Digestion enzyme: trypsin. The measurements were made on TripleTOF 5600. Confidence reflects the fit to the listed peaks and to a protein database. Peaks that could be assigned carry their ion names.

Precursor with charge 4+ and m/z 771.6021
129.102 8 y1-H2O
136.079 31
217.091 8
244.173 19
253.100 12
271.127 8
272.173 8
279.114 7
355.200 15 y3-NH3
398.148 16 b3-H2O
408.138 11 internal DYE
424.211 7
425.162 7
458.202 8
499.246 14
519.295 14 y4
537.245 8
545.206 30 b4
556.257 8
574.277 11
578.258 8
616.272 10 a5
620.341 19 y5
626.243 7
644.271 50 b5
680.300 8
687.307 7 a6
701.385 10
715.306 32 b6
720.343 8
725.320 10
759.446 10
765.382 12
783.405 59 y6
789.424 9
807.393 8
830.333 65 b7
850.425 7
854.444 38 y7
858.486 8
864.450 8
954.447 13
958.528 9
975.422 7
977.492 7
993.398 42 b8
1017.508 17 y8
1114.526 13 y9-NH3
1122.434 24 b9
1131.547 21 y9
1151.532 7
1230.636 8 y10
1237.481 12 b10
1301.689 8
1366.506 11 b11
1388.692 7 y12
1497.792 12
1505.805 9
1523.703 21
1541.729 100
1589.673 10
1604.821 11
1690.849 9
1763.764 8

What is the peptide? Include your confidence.
HDYEVADYEDEQSNSAVNYAYTFQPK
Reliability: 0.99

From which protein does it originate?
SprA (sprA, Q5I6C7), residues 1672 to 1697.

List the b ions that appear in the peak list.
b4, b5, b6, b7, b8, b9, b10 and b11.

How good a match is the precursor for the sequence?
Against the calculated m/z of 771.5849, the error is +22.3 ppm.

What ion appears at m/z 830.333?
Assignment for m/z 830.333: b7, i.e. the first 7 residues (HDYEVAD), charge 1+.